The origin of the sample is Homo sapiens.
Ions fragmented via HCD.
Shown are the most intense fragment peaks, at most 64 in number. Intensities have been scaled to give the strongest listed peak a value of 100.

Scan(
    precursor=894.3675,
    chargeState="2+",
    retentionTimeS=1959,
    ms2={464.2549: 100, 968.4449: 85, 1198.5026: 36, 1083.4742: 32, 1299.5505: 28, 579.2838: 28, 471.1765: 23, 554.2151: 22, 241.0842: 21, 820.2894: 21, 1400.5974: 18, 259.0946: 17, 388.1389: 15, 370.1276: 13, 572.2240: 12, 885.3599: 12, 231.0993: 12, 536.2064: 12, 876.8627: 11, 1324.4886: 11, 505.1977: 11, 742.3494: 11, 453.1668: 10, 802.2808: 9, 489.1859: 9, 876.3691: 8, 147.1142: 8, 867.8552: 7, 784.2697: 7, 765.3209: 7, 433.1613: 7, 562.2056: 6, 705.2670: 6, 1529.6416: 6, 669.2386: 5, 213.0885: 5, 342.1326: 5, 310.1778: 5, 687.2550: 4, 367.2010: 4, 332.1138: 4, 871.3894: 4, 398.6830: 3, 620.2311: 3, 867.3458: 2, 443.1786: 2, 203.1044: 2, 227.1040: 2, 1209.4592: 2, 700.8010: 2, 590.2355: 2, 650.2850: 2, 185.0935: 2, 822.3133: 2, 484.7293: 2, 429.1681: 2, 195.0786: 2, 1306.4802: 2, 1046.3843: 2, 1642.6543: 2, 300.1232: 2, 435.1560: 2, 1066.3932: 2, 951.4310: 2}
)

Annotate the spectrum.
147.1142 y1 +K, 310.1778 y2 +Y, 367.2010 y3 +G, 464.2549 y4 +P, 579.2838 y5 +D, 742.3494 y6 +Y, 871.3894 y7 +E, 968.4449 y8 +P, 484.7293 y8^2, 1083.4742 y9 +D, 1198.5026 y10 +D, 1299.5505 y11 +T, 650.2850 y11^2, 1400.5974 y12 +T, 700.8010 y12^2, 1529.6416 y13 +E, 765.3209 y13^2, 259.0946 b2 +EE, 388.1389 b3 +E, 489.1859 b4 +T, 590.2355 b5 +T, 705.2670 b6 +D, 820.2894 b7 +D, 1046.3843 b9 +PE, 1209.4592 b10 +Y, 1324.4886 b11 +D, 951.4310 y8-NH3, 241.0842 b2-H2O, 370.1276 b3-H2O, 471.1765 b4-H2O, 572.2240 b5-H2O, 687.2550 b6-H2O, 802.2808 b7-H2O, 1306.4802 b11-H2O, 231.0993 a2, 885.3599 prec-H2O^2, 185.0935 int DP-CO, 203.1044 int TT, 213.0885 int DP, 227.1040 int PE, 332.1138 int TDD, 342.1326 int DPE, 429.1681 int TDDP, 433.1613 int TTDD, 505.1977 int DPEY

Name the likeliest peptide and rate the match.
- EEETTDDPEYDPGYK [0.99]

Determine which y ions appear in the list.
y1, y2, y3, y4, y5, y6, y7, y8, y9, y10, y11, y12 and y13.